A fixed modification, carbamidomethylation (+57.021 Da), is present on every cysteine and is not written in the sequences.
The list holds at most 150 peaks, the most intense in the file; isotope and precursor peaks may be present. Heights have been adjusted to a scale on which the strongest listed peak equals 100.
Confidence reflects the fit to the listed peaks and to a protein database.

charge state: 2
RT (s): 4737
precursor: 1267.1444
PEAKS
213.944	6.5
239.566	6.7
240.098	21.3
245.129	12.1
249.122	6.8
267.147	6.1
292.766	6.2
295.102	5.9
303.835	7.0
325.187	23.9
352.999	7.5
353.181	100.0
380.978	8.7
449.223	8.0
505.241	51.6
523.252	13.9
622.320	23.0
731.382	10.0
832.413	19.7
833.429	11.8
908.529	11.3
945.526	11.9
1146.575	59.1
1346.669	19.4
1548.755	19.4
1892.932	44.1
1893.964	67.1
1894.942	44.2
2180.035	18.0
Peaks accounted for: 731.382 [y6] | 832.413 [y7 +T] | 1146.575 [y10 +SNI] | 1346.669 [y12 +SI] | 1893.964 [y17] | 240.098 [b2 +(-17.03)-QQ] | 353.181 [b3 +L] | 523.252 [b5-H2O] | 622.320 [b6-H2O] | 325.187 [a3] | 245.129 [internal PF] | 249.122 [internal FT]
Proposed sequence: (-17.03)-QQLSTVPFTTTSISNITNDNQIK, 0.90
Mods: cyclisation to pyroglutamate on the N-terminus
Calculated mass: 2532.2708 Da
Mass error: +1.4 ppm
Matched intensity: 58%
Bond coverage: 7 of 22
Protein: Ribosome assembly protein 3 (RSA3, Q59VF9)
Protein's organism: Candida albicans
Residues the ladder does not order: Q1-Q2, S4-V6, P7-T11, S12-I13, S14-I16, N18-K23

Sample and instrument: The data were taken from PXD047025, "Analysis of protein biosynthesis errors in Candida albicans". Taxon: Candida albicans. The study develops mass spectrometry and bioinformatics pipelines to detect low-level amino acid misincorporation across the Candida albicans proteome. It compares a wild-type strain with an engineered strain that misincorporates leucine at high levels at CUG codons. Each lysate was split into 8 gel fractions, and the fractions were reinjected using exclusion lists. Experimental condition: strain: T0; genotype: wild type; material: cells; medium: YPD; time: exponential phase (OD 1.0-1.5). The protease used was trypsin. For these measurements the instrument was Q Exactive.